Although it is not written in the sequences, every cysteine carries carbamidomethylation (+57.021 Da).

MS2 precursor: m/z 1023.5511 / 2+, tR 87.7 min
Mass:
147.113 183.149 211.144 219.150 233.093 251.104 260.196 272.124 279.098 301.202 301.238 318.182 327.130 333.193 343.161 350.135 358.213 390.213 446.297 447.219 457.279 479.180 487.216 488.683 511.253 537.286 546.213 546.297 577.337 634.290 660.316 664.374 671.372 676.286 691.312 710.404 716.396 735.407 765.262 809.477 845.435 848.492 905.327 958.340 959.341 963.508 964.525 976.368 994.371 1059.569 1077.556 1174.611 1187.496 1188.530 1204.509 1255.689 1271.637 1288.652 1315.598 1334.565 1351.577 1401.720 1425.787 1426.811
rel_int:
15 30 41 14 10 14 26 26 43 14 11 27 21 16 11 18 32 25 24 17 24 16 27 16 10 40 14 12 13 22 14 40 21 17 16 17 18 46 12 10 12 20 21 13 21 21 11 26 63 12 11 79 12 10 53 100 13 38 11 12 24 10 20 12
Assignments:
147.113,y1
318.182,b3
447.219,y5
660.316,b7-18
716.396,y8
845.435,y9
1059.569,y11
1255.689,y13
1425.787,y15
Ranking: {"IFGMTAGLPVTLEGLVGAN(deam)GK": "80%"}

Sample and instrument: Species: Segatella baroniae B14. Sample details: strain: B14; material: cells; medium: M2-B. The protein sample was treated with trypsin for digestion. Spectra were acquired by HCD fragmentation; the instrument was Q Exactive HF.